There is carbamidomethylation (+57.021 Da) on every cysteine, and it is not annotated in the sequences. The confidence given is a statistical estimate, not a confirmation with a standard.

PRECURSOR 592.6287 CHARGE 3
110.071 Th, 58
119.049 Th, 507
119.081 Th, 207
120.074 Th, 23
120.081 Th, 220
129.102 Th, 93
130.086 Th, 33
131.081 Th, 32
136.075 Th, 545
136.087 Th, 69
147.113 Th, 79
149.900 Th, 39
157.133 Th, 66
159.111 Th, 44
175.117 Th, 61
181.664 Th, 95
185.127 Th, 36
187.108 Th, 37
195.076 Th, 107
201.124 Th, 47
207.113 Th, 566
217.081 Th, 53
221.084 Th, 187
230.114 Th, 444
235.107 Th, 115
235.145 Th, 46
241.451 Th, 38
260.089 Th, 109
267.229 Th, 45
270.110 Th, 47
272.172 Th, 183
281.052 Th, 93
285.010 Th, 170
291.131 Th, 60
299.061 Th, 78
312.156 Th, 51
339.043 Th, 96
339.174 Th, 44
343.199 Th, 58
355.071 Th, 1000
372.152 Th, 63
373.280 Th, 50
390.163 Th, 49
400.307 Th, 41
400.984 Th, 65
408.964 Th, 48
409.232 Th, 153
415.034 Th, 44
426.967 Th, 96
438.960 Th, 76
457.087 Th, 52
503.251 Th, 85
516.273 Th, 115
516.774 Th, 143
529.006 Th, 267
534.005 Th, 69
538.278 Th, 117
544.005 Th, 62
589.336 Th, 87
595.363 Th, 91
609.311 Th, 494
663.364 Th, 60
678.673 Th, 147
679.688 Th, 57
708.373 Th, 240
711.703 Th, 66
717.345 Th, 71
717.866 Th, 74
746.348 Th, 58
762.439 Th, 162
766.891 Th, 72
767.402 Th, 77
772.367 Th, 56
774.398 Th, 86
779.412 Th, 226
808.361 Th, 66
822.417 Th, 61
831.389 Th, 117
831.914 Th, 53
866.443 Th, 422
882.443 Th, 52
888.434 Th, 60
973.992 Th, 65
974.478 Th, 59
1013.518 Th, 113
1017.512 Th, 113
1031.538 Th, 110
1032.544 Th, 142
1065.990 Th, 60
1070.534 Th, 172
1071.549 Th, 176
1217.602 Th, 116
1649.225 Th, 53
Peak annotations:
y5 609.31
b2 230.11
y8 866.44
y6 708.37
y7 779.41
Imm-F 120.08
y2 272.17
y10 1070.53
y3 409.23
y4 538.28
y11 1217.60
y9 1013.52
y13++ 717.35
y1 175.12
p++ 888.43
Imm-H 110.07
b3 343.20
b7-NH3 746.35
Best candidate: TQLSEFGFSAVAEHPR, confident, 99%
Mods: none
Precursor error: +0.2 ppm
Share of listed intensity explained: 28%
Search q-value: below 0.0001
Source protein: Putative amidase AmiC (amiC, P9WQ95)
Residues: 125-140
Species: Mycobacterium tuberculosis
Observed mass: 1774.864 Da
Residues the ladder does not order: T1-Q2, S4-E5

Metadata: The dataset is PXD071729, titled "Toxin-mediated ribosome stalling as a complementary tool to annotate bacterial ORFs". Species of origin: Mycobacterium tuberculosis H37Rv. The digest was prepared with trypsin. Spectra were acquired on Orbitrap Eclipse.